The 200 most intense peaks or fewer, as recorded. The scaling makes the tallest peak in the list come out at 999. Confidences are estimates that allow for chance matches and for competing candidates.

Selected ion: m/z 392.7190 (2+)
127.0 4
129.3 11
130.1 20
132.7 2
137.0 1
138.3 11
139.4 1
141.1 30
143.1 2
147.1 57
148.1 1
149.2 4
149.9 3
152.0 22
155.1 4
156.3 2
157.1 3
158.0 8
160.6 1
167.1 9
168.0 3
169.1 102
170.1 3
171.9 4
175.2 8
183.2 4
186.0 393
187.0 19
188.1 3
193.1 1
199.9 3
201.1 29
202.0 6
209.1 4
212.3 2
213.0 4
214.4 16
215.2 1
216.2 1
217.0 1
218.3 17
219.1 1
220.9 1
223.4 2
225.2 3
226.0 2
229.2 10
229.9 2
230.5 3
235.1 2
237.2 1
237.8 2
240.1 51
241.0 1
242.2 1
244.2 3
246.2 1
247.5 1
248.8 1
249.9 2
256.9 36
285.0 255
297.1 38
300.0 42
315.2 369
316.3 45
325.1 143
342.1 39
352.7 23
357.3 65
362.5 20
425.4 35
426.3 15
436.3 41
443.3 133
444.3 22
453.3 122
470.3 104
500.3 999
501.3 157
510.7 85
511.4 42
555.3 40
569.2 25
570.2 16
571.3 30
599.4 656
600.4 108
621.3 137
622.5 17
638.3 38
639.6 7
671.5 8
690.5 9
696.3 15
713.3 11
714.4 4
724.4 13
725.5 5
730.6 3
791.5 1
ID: ANVGQPAK - 99%
Modifications: none
Calculated mass: 783.4239 Da
Matched intensity: 82%
Backbone bonds with an ion: 6 of 7
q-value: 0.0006
From protein: Enoyl-[acyl-carrier-protein] reductase [NADPH] FabL (fabL, P71079)
Protein positions: 61-68
Measured neutral mass: 783.423 Da
Interpreted peaks: {"500.3": "y5", "599.4": "y6", "186.0": "b2", "315.2": "y3", "285.0": "b3", "501.3": "y5 isotope", "325.1": "b4-NH3", "621.3": "b7-NH3", "443.3": "y4", "453.3": "b5-NH3", "600.4": "y6 isotope", "470.3": "b5", "169.1": "b2-NH3", "357.3": "y7++", "147.1": "y1", "342.1": "b4", "638.3": "b7", "297.1": "y3-H2O", "201.1": "y2-NH3", "444.3": "y4 isotope", "130.1": "y1-NH3"}

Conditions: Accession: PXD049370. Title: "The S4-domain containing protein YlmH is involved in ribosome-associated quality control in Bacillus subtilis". Sampled organism(s): Bacillus subtilis subsp. subtilis str. 168. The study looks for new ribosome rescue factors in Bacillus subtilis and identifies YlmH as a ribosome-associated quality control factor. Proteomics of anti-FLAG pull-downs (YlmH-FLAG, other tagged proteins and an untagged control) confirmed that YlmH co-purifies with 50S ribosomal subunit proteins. The sample: strain: 168; material: cells; medium: LB; extract: anti-FLAG affinity pull-down, in-gel tryptic digest. Digestion protease: trypsin. The instrument used was Q Exactive Plus. Fragment masses are of low resolution, good to about 0.5 m/z.